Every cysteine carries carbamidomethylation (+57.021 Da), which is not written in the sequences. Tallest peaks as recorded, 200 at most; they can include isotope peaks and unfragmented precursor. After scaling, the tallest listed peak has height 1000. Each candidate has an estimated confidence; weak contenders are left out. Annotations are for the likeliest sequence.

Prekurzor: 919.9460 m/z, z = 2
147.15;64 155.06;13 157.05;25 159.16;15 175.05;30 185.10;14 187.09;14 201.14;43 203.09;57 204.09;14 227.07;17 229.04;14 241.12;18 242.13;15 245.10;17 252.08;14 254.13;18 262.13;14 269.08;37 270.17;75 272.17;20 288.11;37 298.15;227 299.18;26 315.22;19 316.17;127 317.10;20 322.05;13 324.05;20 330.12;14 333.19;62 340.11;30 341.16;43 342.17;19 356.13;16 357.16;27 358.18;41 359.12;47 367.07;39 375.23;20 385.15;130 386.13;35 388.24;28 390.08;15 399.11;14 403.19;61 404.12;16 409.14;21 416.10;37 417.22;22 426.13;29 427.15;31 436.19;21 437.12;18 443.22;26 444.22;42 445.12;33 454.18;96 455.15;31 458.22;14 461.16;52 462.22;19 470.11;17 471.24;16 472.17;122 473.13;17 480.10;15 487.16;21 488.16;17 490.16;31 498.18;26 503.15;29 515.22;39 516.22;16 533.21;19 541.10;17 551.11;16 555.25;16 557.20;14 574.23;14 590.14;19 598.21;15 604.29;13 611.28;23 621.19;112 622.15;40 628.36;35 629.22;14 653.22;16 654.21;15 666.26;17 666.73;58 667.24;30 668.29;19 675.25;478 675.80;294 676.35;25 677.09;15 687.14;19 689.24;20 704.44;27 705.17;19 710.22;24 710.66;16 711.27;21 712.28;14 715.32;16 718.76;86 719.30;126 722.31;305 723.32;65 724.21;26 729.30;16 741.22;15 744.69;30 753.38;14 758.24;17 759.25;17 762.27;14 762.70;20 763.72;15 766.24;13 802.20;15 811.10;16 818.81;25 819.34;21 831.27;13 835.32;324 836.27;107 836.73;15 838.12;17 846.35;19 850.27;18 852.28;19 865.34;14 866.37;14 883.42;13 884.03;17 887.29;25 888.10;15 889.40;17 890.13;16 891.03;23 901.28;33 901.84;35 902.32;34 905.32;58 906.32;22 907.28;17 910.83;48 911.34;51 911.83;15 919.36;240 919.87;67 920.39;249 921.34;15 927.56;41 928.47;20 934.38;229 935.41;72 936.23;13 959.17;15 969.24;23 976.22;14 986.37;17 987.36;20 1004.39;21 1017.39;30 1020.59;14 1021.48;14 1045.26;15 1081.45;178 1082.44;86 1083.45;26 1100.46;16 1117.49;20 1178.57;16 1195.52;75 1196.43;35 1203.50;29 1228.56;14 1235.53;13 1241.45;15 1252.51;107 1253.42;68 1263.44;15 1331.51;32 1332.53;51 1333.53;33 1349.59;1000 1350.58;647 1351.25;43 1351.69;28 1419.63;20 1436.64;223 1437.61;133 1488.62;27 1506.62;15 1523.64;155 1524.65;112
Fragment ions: y1 +K 147.15 | y2 +W 333.19 | y3 +Q 461.16 | y4 +C 621.19 | y5 +T 722.31 | y6 +L 835.32 | y7 +V 934.38 | y8 +F 1081.45 | y9 +N 1195.52 | y10 +G 1252.51 | y11 +P 1349.59 | y11^2 675.25 | y12 +S 1436.64 | y12^2 719.30 | y13 +S 1523.64 | y14^2 +L 818.81 | b2 +DS 203.09 | b4 +LS 403.19 | b5 +S 490.16 | b9 905.32 | b10 +V 1004.39 | y3-H2O 443.22 | y3-NH3 444.22 | y11-H2O 1331.51 | y11-NH3 1332.53 | b3-H2O 298.15 | b4-H2O 385.15 | b5-H2O 472.17 | b9-H2O 887.29 | b10-NH3 987.36 | b14-H2O 1488.62 | a2 175.05 | a3 288.11 | b3 or y2-NH3 316.17 | b4-H2O isotope 386.13 | b4 isotope 404.12 | y3 isotope 462.22 | b5-H2O isotope 473.13 | y4 isotope 622.15 | y5 isotope 723.32 | y6 isotope 836.27 | b9-H2O isotope 888.10 | b9 isotope 906.32 | y7 isotope 935.41 | y8 isotope 1082.44 | y9 isotope 1196.43 | y10 isotope 1253.42 | y11-NH3 isotope 1333.53 | y11 isotope 1350.58 | y12 isotope 1437.61 | y13 isotope 1524.65
Best match: DSLSSPGNFVLTCQWK [fairly high, 90%]
Modified residues: only the fixed ones
Chemical formula: C81H123N21O26S
Mass error: +5.7 ppm
Intensity explained: 60%
Bond coverage: 14 of 15
Protein match: Breast cancer anti-estrogen resistance protein 3 homolog (Bcar3, Q9QZK2)
Position in protein: 172-187
Organism: Mus musculus
Neutral mass: 1837.877 Da
Residues whose order the peaks leave open: D1-S2

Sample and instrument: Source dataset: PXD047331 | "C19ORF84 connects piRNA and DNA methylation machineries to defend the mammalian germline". The sample under study is from Mus musculus. The protein sample was treated with trypsin for digestion. Note that the data were acquired on Orbitrap Fusion Lumos with HCD fragmentation. Fragment tolerance: 0.5 m/z.